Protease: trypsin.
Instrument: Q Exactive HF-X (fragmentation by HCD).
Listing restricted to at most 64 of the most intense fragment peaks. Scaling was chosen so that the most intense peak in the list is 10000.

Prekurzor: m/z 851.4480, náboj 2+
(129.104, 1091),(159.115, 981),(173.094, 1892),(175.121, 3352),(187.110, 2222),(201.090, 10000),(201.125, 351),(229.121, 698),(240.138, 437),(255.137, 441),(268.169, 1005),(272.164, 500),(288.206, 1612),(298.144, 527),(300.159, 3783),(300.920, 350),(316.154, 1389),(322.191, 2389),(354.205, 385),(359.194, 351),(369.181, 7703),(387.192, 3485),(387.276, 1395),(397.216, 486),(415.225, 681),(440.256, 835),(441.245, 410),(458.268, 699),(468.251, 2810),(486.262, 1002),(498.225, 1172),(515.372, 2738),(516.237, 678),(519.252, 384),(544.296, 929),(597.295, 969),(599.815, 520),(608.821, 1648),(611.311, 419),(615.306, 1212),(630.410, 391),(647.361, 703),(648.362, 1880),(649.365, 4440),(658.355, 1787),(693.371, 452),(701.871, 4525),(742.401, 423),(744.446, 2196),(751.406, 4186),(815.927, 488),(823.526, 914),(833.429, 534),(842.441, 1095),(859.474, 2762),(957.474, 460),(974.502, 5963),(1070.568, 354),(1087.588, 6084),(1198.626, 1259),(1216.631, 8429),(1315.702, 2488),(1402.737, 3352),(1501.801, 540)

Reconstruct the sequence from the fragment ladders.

The precursor is at m/z 851.4480, its charge is 2+, and its neutral mass is 1700.881 Da.

y series, C-terminal end first, starting from the mass of water plus a proton (19.018):
y1 175.121: +156.103 = R
y2 288.206: +113.085 = L/I
y3 387.276: +99.070 = V
y4 515.372: +128.096 = K
y6 744.446: +229.074 = a gap that may be D + N (this step gives no order)
y7 859.474: +115.028 = D
y8 974.502: +115.028 = D
y9 1087.588: +113.086 = L/I
y10 1216.631: +129.043 = E
y11 1315.702: +99.071 = V
y12 1402.737: +87.035 = S
y13 1501.801: +99.064 = V
From the final y ion to the full peptide (MH+): 200.09 = a gap that may be A + E (this step gives no order)

From the N-terminus, the b series, with one proton (1.007) as its origin:
b2 201.090: +200.083 = a gap that may be A + E (this step gives no order)
b3 300.159: +99.069 = V
b4 387.192: +87.033 = S
b5 486.262: +99.070 = V
b6 615.306: +129.044 = E

Partial sequence: [200.083 Da]VSVELDD[229.074 Da]KVLR. Leu and Ile weigh the same, so both are written L.

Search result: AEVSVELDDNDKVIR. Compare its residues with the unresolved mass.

200.083 Da is AE, whose residues add up to 200.080.
229.074 Da is ND, whose residues add up to 229.070.
The whole peptide comes to 1700.858 Da, against 1700.881 measured.

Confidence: 0.99
Peak annotations: 159.115 VS-CO internal | 173.094 a2+ | 175.121 y1+ | 187.110 VS internal | 201.090 b2+ | 201.125 EV-CO internal | 229.121 EV internal | 272.164 a3+ | 288.206 y2+ | 298.144 EVS-H2O internal | 300.159 b3+ | 316.154 EVS internal | 359.194 a4+ | 369.181 b4-H2O+ | 387.192 b4+ | 387.276 y3+ | 415.225 EVSV internal | 458.268 a5+ | 468.251 b5-H2O+ | 486.262 b5+ | 515.372 y4+ | 544.296 y9++ | 597.295 b6-H2O+ | 599.815 y10-H2O++ | 608.821 y10++ | 615.306 b6+ | 658.355 y11++ | 701.871 y12++ | 742.401 y13-H2O++ | 744.446 y6+ | 751.406 y13++ | 815.927 y14++ | 842.441 precursor-H2O++ | 859.474 y7+ | 957.474 y8-NH3+ | 974.502 y8+ | 1070.568 y9-NH3+ | 1087.588 y9+ | 1198.626 y10-H2O+ | 1216.631 y10+ | 1315.702 y11+ | 1402.737 y12+ | 1501.801 y13+